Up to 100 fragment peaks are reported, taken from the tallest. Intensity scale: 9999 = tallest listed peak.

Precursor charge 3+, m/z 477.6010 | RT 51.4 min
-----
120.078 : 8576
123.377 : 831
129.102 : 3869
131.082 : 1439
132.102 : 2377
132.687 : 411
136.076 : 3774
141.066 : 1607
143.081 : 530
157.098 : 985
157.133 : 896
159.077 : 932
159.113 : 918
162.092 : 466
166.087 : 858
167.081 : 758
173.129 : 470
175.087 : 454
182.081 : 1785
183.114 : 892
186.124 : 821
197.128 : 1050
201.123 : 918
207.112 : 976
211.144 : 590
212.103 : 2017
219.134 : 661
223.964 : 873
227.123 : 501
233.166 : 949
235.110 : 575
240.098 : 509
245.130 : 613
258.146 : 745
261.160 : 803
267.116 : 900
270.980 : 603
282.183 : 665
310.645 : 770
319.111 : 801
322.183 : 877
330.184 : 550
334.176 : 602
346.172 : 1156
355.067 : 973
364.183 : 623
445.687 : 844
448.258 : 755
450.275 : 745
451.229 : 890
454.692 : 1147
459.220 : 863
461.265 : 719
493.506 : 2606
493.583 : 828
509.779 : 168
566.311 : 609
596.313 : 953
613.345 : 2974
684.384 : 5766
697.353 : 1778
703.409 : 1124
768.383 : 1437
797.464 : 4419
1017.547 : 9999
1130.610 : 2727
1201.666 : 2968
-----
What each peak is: 166.09 [y1 +F]; 322.18 [y2 +R]; 450.28 [y3 +K]; 613.35 [y4 +Y]; 684.38 [y5 +A]; 797.46 [y6 +L]; 1017.55 [y8 +GY]; 1201.67 [y10 +AI]; 159.08 [b2 +GT]; 596.31 [y4-NH3]; 334.18 [y5-NH3++]; 141.07 [b2-H2O]; 212.10 [b3-H2O]; 131.08 [a2]; 143.08 [internal-AA]; 120.08 [imm F]; 136.08 [imm Y]
Sequence: GTAAIGYLAYKRF (very high)
Mods: none | Molecular formula: C68H103N17O17 | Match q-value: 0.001 | From protein: CDGSH iron-sulfur domain-containing protein 1 (CISD1, Q9NZ45) | Species: Homo sapiens | Neutral mass: 1429.781 Da | Order taken from the database: G1-T2, A4-I5, G6-Y7

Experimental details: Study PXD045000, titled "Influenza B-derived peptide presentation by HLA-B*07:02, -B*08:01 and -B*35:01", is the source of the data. The sample material stems from Homo sapiens. The study identifies influenza B virus peptides presented by HLA-B*07:02, -B*08:01 and -B*35:01, using C1R B-lymphoblastoid cells transfected with each allele, infected with influenza B or left uninfected, and profiling HLA class I immunopeptidomes. This deposit holds the uninfected C1R.B*07:02 and C1R.B*35:01 samples, each split into 9 peptide fraction pools. The sample: strain: C1R.B*35:01; material: B-lymphoblastoid cells; genotype: transfected with HLA-B*35:01; treatment: uninfected; extract: HLA class I peptides immunopurified with W6/32 antibody; fraction: pool 4. Undigested sample; no protease applied. Mass spectrometer used: Q Exactive.